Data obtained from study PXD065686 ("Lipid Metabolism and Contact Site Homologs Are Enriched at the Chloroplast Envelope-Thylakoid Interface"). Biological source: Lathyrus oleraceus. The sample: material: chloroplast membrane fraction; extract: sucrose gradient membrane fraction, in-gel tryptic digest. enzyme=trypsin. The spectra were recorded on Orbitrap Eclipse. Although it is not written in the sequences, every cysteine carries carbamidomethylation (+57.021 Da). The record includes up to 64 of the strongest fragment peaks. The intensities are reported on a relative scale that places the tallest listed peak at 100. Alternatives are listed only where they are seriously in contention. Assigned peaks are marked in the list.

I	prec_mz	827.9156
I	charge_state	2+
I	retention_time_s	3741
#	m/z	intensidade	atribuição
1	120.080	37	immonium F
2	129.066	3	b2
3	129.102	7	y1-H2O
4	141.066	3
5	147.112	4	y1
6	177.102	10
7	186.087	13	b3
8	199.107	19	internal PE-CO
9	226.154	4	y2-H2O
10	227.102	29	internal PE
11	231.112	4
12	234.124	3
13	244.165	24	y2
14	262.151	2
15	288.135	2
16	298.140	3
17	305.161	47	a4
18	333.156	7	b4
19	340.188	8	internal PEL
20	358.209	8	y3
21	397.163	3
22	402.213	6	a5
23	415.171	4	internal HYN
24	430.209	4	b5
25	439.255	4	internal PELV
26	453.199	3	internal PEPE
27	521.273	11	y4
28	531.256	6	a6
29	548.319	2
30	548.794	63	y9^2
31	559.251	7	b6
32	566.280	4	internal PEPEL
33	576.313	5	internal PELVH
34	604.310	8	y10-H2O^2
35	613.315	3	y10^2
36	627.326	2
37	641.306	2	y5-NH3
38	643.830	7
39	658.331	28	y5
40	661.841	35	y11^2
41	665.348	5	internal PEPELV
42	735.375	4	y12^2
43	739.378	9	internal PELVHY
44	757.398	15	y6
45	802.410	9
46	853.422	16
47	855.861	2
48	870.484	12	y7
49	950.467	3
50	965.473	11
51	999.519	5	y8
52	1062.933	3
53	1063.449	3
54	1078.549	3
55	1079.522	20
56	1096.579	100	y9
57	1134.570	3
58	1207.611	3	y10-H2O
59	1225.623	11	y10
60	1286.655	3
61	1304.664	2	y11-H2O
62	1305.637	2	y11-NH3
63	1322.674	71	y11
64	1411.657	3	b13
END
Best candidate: AGGFPEPELVHYNPK, probability 0.99
Mods: none | Molecular formula: C77H111N19O22 | Precursor error: +0.9 ppm | Matched intensity: 85% | Bonds covered: 13 of 14 | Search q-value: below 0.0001 | From protein: Chloroplast stem-loop binding protein of 41 kDa b (KIW84_030679, A0A9D4XT18) | Residues: 291-305 | Protein's organism: Pisum sativum | Neutral mass: 1653.817 Da | Order not fixed by the main ion series: A1-G2